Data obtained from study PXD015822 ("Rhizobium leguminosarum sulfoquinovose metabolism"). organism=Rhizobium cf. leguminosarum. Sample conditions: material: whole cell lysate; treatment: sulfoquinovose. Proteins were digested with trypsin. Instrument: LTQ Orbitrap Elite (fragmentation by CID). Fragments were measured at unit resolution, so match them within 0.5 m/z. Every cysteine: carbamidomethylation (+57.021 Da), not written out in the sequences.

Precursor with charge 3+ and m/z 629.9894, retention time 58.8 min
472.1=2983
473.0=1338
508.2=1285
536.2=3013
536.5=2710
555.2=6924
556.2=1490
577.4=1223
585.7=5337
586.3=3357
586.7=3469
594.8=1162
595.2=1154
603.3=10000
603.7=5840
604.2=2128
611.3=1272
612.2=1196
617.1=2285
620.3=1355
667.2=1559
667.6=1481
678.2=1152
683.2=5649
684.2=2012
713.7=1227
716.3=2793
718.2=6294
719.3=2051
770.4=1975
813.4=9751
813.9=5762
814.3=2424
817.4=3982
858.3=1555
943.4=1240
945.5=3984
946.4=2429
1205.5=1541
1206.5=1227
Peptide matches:
- GHNVFQPYQVNAALMAK - very strong, 99%
PTMs: none
Calculated mass: 1886.9461 Da
Intensity explained: 55%
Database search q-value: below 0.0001
Neutral mass: 1886.946 Da
Order taken from the database: G1-F5, P7-Y8, N11-A12, M15-K17
Labelled peaks:
y7 718.2
y8 817.4
y9 945.5
y11 1205.5
y11 2+ 603.3
y12 2+ 667.2
b5 555.2
b6 683.2
b8 943.4
b8 2+ 472.1
b9 2+ 536.2
b10 2+ 585.7
b12 2+ 678.2
b13 2+ 713.7
b14 2+ 770.4
b5 13C 556.2
b6 13C 684.2
y7 13C 719.3
y9 13C 946.4
y11 13C 1206.5